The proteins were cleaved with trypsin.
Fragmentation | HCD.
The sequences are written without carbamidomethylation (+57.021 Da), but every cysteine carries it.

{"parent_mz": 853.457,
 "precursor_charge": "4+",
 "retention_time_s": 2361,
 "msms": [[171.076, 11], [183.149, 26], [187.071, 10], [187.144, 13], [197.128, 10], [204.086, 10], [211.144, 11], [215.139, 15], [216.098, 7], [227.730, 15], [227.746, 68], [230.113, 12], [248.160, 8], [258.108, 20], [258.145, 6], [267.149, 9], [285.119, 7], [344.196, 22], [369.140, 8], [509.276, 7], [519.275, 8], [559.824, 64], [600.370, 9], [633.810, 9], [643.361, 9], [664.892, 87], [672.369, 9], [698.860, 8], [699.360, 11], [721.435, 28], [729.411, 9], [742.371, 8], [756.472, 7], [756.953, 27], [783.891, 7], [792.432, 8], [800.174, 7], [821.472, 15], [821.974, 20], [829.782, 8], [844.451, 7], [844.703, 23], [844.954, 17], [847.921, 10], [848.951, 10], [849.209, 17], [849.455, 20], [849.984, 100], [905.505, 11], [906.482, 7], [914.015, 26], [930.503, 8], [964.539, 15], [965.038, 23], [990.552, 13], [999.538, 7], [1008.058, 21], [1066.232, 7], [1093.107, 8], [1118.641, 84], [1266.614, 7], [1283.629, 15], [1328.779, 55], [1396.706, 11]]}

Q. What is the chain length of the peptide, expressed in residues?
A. It has 33 residues.

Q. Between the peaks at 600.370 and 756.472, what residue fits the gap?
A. The residue mass of arginine (R) is 156.101, which matches the gap of 156.102.

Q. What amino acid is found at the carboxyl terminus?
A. Lysine (K).

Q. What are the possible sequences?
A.
1. LTFFNSTLNTSGLSTQGEALPIPGAHRPGVVTK	0.99

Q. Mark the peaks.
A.
849.984	y17(2+)
664.892	y13(2+)
1118.641	y11
559.824	y11(2+)
1328.779	y13
721.435	y14(2+)
756.953	y15(2+)
183.149	LP-CO internal
914.015	y18(2+)
965.038	y19(2+) 13C
344.196	b3-H2O
1008.058	y20(2+)
821.974	y16(2+) 13C
849.455	precursor-H2O(4+) 13C2
258.108	GEA internal
849.209	precursor-H2O(4+) 13C
215.139	b2
1283.629	b12
821.472	y16(2+)
964.539	y19(2+)
187.144	a2
230.113	TQ internal
211.144	LP internal
1396.706	b13
905.505	y18-NH3(2+)
197.128	b2-H2O
848.951	precursor-H2O(4+)
187.071	GE internal
643.361	y19(3+)
600.370	y6
672.369	y20(3+)
519.275	PGAHR internal
248.160	y2
1093.107	y22(2+)
829.782	y25(3+)
999.538	y20-NH3(2+)
756.472	y7
216.098	NT internal
509.276	b4
1066.232	y31(3+)
258.145	SGL internal

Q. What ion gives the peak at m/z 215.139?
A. The peak at m/z 215.139 comes from b2, that is, the first 2 residues (LT), charge 1+.

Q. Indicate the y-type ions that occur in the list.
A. y2, y6, y7, y11, y13, y14, y15, y16, y17, y18, y19, y20, y22, y25 and y31.

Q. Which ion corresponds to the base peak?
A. At m/z 849.984: y17(2+), corresponding to the last 17 residues (GEALPIPGAHRPGVVTK), charge 2+.

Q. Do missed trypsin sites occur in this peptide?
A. Missed sites: 0.